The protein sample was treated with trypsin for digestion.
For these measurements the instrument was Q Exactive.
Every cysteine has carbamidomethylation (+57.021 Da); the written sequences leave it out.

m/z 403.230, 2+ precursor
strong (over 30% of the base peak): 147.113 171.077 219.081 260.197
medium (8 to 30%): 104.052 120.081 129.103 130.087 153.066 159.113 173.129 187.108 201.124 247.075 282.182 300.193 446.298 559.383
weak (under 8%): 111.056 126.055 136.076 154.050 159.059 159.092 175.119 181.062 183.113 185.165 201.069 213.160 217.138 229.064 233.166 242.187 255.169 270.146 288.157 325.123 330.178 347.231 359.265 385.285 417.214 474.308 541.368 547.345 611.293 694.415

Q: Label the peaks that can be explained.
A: M immonium = 104.05, y1-H2O = 129.10, y1-NH3 = 130.09, y1 = 147.11, int SV-CO = 159.11, int LS-CO = 173.13, int LS-H2O = 183.11, int VL-CO = 185.17, int SV = 187.11, int LS = 201.12, int VL = 213.16, a2 = 219.08, b2-H2O = 229.06, y2-H2O = 242.19, b2 = 247.08, y2 = 260.20, int LSV-H2O = 282.18, int LSV = 300.19, y3 = 359.27, y4 = 446.30, y5-H2O = 541.37, y5 = 559.38

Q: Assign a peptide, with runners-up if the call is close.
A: DMLSVLK
Certainty: high, 99%
Close rivals: none in contention

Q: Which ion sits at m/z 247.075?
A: You are looking at b2 at m/z 247.075, which corresponds to the first 2 residues (DM), charge 1+.

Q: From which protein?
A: dihydropteroate synthase (folP-B, A0A0B7GYE8, Treponema phagedenis), residues 269 to 275.

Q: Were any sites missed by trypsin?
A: No, none.